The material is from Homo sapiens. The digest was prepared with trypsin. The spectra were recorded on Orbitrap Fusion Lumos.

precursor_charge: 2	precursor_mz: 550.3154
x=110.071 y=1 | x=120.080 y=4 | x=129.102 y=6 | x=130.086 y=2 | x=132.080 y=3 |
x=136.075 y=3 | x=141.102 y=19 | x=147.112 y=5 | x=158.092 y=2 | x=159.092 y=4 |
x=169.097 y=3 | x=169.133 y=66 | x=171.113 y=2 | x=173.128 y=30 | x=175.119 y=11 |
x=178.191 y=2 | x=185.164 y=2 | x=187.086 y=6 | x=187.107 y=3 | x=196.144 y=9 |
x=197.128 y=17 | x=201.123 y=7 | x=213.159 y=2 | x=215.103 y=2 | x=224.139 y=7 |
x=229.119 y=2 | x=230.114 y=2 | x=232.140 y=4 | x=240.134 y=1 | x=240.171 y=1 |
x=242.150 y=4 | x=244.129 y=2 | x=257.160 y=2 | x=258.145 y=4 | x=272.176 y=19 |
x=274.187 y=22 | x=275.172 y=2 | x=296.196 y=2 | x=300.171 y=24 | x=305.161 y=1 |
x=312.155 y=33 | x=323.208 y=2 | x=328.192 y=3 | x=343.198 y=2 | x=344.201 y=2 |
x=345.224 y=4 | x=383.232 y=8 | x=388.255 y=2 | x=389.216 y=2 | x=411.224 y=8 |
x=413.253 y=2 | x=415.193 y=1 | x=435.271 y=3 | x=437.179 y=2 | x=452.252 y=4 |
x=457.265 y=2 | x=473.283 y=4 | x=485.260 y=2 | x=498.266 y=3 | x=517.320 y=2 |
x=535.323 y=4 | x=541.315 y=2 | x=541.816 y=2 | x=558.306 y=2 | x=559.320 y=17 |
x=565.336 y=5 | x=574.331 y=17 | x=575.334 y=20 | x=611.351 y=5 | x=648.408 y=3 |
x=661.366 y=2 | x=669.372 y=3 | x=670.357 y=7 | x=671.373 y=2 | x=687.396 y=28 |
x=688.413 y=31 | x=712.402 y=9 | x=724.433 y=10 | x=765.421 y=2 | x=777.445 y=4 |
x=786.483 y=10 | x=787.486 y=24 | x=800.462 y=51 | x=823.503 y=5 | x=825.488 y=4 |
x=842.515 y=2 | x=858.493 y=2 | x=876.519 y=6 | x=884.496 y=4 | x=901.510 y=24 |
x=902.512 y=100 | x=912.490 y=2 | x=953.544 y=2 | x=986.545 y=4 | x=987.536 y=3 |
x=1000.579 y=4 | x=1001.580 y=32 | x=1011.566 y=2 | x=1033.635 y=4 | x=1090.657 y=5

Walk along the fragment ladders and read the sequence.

Precursor (2+) at m/z 550.3154: neutral mass 1098.616 Da.

y-ion series, C-terminus onward, starting at 19.018 (water plus a proton):
y1 175.119: +156.101 = R
y2 274.187: +99.068 = V
y3 389.216: +115.029 = D
y5 559.320: +170.104 = tentatively A + V, or G + L/I, order unknown
y7 800.462: +241.142 = tentatively L/I + Q, order unknown
y8 986.545: +186.083 = W
Whole peptide (MH+) minus the last y ion: 113.08 = L/I

We read the b series from the N-terminus, starting from a proton (1.007):
b2 300.171: +299.164 = tentatively L/I + W, order unknown
b3 413.253: +113.082 = L/I
b4 541.315: +128.062 = Q

The steps fix LWLQ{170.104}DVR, where a mass stands for residues that they leave open. I and L are not distinguished.

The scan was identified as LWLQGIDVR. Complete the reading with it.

GI weighs 170.106, for the gap of 170.104.
Peptide mass: 1098.619 Da (calculated).

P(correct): 0.99
Fragment assignments:
y1: 175.119
y2: 274.187
y3: 389.216
y5: 559.320
y7: 800.462
y8: 986.545
b2: 300.171
b3: 413.253
b4: 541.315
y1-NH3: 158.092
y2-NH3: 257.160
y6-H2O: 669.372
y6-NH3: 670.357
y8-NH3 2+: 485.260
a2: 272.176
immonium W: 159.092